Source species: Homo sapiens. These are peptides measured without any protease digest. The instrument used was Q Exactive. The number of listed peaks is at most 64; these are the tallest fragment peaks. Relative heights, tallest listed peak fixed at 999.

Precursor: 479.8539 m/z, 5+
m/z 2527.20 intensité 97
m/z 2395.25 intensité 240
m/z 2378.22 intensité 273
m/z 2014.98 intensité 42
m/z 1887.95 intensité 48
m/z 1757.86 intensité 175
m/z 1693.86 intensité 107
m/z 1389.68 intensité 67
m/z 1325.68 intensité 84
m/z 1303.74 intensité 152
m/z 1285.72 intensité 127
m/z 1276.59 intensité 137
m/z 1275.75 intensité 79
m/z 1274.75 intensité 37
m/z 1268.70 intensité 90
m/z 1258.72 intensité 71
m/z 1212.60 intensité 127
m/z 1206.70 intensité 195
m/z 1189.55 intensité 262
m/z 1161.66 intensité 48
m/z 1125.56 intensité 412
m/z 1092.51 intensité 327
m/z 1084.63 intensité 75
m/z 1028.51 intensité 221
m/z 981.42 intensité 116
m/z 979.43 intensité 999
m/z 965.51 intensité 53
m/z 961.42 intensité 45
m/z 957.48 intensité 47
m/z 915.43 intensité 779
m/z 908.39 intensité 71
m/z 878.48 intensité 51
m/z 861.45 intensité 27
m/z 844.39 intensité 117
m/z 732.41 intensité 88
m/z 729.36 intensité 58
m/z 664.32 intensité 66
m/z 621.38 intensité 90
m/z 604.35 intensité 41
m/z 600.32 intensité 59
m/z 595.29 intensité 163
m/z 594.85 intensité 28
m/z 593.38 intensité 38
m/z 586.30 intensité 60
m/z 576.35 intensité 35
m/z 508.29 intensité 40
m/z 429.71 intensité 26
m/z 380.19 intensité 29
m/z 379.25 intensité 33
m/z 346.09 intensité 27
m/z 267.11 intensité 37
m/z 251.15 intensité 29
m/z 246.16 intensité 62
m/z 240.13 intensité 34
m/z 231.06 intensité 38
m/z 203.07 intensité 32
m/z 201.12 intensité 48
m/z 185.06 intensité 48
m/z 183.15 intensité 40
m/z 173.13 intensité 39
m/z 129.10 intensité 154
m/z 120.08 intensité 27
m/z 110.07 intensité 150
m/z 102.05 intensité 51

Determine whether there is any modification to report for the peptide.
Yes. Present: oxidation on M16.

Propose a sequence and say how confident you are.
KLHELQEKLSPLGEEM(+15.99)RDRA
P(correct): 99%

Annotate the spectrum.
246.16	y2
664.32	y5
979.43	y8
1092.51	y9
1189.55	y10
595.29	y10++
1276.59	y11
1389.68	y12
1887.95	y16
379.25	b3
508.29	b4
621.38	b5
878.48	b7
1206.70	b10
1303.74	b11
600.32	y5-CH4SO
915.43	y8-CH4SO
961.42	y8-H2O
1028.51	y9-CH4SO
1212.60	y11-CH4SO
1325.68	y12-CH4SO
1757.86	y15-NH3
1125.56	y19-NH3++
604.35	b5-NH3
732.41	b6-NH3
861.45	b7-NH3
594.85	b10-H2O++
1285.72	b11-H2O
593.38	a5
1275.75	a11
2395.25	parent
173.13	int. LS-CO
201.12	int. LS
251.15	int. LH
267.11	int. HE
380.19	int. LHE
102.05	imm(E)
110.07	imm(H)

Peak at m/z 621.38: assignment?
m/z 621.38 is identified as b5, representing the first 5 residues (KLHEL), charge 1+.

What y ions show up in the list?
y2, y5, y8, y9, y10, y11, y12 and y16.